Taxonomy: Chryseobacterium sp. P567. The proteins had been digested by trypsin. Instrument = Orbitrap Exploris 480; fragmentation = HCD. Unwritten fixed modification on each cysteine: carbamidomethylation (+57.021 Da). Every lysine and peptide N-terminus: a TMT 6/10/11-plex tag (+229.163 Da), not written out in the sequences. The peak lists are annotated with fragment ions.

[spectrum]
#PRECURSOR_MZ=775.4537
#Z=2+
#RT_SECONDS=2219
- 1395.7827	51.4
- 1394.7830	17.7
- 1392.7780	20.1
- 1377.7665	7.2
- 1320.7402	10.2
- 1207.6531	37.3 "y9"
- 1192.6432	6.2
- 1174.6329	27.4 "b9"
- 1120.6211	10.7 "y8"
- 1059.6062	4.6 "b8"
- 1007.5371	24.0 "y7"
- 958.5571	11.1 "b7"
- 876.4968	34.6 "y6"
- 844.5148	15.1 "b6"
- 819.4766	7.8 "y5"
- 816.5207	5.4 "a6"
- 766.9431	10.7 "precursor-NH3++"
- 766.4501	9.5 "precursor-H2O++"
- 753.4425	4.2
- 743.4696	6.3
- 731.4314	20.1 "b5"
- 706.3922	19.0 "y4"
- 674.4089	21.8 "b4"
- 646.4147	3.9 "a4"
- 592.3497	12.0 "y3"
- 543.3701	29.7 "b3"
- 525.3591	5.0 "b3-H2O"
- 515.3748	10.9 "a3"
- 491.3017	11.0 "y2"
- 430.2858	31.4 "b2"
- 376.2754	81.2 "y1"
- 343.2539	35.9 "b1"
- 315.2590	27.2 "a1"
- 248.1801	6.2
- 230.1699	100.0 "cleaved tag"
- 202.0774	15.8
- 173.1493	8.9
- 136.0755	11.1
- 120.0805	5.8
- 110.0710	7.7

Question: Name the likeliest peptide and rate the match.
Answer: ISLMGLNTDK - 99%

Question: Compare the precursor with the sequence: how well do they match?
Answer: Calculated m/z 775.4548 implies an error of -1.5 ppm.

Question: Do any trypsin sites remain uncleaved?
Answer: No, none.

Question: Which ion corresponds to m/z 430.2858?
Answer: Ion b2 is the peak at m/z 430.2858: the first 2 residues (IS), charge 1+.